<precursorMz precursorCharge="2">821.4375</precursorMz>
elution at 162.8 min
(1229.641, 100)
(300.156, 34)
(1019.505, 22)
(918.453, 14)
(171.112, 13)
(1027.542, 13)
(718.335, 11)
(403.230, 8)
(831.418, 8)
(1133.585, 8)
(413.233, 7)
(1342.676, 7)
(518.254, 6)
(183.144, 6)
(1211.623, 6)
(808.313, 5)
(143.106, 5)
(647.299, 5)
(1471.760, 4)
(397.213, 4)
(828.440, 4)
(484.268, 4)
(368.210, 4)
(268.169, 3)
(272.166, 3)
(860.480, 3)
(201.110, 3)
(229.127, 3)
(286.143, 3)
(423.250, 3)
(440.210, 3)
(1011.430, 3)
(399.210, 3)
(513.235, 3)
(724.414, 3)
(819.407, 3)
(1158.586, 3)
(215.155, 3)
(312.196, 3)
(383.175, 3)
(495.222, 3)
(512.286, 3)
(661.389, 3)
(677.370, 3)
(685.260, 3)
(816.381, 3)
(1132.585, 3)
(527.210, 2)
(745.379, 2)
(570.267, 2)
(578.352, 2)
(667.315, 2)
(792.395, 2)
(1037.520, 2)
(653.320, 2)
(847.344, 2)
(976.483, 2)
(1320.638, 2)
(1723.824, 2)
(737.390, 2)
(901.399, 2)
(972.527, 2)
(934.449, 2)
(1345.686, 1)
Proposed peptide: AVELPLTSLAEDVER - firm
Modified residues: none; Chemical formula: C71H120N18O26; Share of listed intensity explained: 61%; Backbone bonds with an ion: 11 of 14; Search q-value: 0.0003; Observed mass: 1640.860 Da
Peak labels: 1229.64 is y11, 300.16 is b3, 1019.51 is y9, 918.45 is y8, 171.11 is b2, 718.34 is y6, 403.23 is y3, 831.42 is y7, 413.23 is b4, 518.25 is y4, 1211.62 is y11-H2O, 647.30 is y5, 1471.76 is y13, 272.17 is a3, 724.41 is b7, 1132.59 is y10

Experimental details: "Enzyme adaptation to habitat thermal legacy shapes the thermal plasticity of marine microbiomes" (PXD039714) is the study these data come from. Sample details: organism: marine sediment microbial community; material: marine sediment proteome. Enzyme used for proteolysis: trypsin. Instrument for these spectra: TripleTOF 5600.